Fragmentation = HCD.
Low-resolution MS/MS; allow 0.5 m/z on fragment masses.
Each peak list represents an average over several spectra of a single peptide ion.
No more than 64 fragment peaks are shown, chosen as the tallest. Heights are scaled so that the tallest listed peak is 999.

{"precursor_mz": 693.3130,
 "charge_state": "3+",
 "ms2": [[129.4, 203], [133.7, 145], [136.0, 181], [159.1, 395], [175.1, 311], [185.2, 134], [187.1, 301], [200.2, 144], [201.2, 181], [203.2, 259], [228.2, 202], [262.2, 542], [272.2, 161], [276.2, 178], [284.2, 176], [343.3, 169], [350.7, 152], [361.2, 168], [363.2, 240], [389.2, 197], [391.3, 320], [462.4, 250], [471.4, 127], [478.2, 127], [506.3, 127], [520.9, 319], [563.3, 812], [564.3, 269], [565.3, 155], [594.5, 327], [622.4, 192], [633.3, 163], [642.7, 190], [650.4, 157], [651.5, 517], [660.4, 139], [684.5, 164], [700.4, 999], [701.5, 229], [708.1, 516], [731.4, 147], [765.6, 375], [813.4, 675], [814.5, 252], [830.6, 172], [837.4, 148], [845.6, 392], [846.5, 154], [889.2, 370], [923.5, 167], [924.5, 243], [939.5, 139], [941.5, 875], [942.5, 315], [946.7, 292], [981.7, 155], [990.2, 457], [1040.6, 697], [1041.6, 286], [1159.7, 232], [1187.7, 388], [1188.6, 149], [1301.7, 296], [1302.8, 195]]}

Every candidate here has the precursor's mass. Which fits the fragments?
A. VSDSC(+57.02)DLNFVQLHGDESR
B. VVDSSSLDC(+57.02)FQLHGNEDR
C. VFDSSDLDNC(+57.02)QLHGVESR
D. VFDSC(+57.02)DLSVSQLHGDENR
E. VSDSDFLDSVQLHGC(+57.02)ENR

Selected: A, VSDSC(+57.02)DLNFVQLHGDESR.

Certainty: 0.99
Fragment matches: 159.1 (a2) | 175.1 (y1) | 187.1 (b2) | 262.2 (y2) | 284.2 (b3-H2O) | 350.7 (y6++) | 361.2 (a4) | 389.2 (b4) | 391.3 (y3) | 471.4 (y8++) | 506.3 (y4) | 520.9 (y9++) | 563.3 (y5) | 564.3 (y5 13C) | 594.5 (y10++) | 633.3 (b11++) | 651.5 (y11++) | 660.4 (y17+++) | 700.4 (y6) | 701.5 (y6 13C) | 708.1 (y12++) | 765.6 (y13++) | 813.4 (y7) | 814.5 (y7 13C) | 845.6 (y14++) | 889.2 (y15++) | 923.5 (y8-H2O) | 924.5 (y8-NH3) | 941.5 (y8) | 942.5 (y8 13C) | 946.7 (y16++) | 990.2 (y17++) | 1040.6 (y9) | 1041.6 (y9 13C) | 1187.7 (y10) | 1188.6 (y10 13C) | 1301.7 (y11) | 1302.8 (y11 13C)